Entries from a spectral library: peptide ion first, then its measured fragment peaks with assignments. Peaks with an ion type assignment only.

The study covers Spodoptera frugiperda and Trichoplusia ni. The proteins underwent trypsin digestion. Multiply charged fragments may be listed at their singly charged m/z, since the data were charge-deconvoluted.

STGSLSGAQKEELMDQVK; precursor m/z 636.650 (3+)
[1719.859, 999] = y16; [1701.845, 125] = y16-H2O; [1662.832, 148] = y15; [1575.807, 146] = y14; [1462.723, 845] = y13; [1375.693, 135] = y12; [1119.572, 166] = y9; [991.479, 208] = y8; [862.437, 79] = y7; [620.309, 120] = y5;
[489.268, 85] = y4; [315.130, 70] = b4-H2O; [228.098, 89] = b3-H2O; [189.087, 183] = b2; [171.076, 113] = b2-H2O; [161.092, 223] = a2; [147.113, 154] = y1; [130.086, 78] = y1-NH3; [129.103, 311] = y1-H2O
Probability: 0.99

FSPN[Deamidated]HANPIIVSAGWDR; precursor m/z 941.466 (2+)
[1647.820, 147] = y15; [1298.685, 307] = y12; [1227.646, 442] = y11; [1113.604, 999] = y10; [790.384, 144] = y7; [769.327, 50] = b7; [718.370, 26] = y13++; [691.313, 39] = y6; [655.282, 94] = b6; [535.227, 44] = int(PN[Deamidated]HAN);
[421.185, 38] = int(PN[Deamidated]HA); [175.119, 47] = y1
Probability: 0.95

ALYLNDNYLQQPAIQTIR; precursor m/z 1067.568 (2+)
[1673.868, 98] = y14; [1559.808, 70] = y13; [1444.801, 91] = y12; [1330.753, 105] = y11; [1167.700, 425] = y10; [1054.598, 493] = y9; [926.543, 410] = y8; [798.489, 999] = y7; [517.304, 197] = y4; [348.191, 131] = b3;
[277.157, 87] = int(LY); [249.158, 66] = int(LY-CO); [185.129, 70] = b2; [175.118, 82] = y1; [136.076, 319] = imm. Y
Probability: 0.99